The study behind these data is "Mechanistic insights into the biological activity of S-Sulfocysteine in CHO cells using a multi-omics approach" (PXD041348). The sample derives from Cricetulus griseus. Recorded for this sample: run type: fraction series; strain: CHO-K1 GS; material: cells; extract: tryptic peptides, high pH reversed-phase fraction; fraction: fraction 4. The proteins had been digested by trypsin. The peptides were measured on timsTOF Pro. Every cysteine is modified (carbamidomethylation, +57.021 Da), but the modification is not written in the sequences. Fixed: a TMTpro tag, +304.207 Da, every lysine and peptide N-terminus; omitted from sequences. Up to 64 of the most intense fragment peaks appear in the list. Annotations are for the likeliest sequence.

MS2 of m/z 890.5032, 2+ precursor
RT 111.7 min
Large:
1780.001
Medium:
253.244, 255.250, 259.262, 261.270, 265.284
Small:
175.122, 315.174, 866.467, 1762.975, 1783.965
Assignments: y1+ at 175.122; b6+ at 866.467; prec+ at 1780.001
Hits:
1. NGSFGVLVATNVAAR (low)
Precursor neutral mass: 1778.992 Da